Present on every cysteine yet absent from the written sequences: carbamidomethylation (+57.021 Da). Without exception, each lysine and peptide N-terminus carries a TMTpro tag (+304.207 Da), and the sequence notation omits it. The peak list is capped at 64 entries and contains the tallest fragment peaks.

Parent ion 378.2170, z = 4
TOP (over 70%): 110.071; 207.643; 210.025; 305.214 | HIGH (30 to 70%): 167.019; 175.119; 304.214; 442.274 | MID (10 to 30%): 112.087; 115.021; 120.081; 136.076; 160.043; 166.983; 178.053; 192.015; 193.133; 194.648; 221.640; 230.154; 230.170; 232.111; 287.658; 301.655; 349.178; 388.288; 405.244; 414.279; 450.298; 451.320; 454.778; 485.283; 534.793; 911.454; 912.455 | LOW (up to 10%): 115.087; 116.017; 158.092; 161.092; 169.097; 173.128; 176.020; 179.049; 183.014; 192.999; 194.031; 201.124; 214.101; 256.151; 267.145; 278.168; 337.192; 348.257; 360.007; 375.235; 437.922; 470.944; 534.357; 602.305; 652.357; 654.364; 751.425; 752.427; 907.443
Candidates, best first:
* HCVSDKR, probability 98%
Modifications: only the fixed ones; Molecular formula: C51[13C]14H110N16[15N]4O18S; Precursor mass error: +0.7 ppm; Bond coverage: 5 of 6; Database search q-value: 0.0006; Species: Mus musculus; Neutral mass: 1508.839 Da; Order not shown by the fragments: S4-D5
Peak assignments: 110.071 imm. H, 305.214 cleaved tag, 304.214 y2 2+, 175.119 y1, 442.274 b1, 534.793 y6 2+, 221.640 b1 2+, 414.279 a1, 454.778 y5 2+, 301.655 b2 2+, 405.244 y4 2+, 112.087 imm. R-NH3, 158.092 y1-NH3, 602.305 b2

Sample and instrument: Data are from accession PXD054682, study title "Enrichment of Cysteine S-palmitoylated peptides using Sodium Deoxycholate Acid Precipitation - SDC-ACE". The study covers Acyrthosiphon pisum and Mus musculus. Experimental condition: material: tissue membrane protein fraction (pooled TMT mix of six tissues); tmt channels: kidney, heart, brain, liver, brown adipose tissue, white adipose tissue (2 replicates each), tissue mixture; extract: SDC-ACE enriched de-palmitoylated peptides; method: TMTpro labelling, high pH RP fractionation, Orbitrap Exploris 480, HCD; fraction: high pH fraction 04. Enzyme: trypsin. Fragmentation by HCD.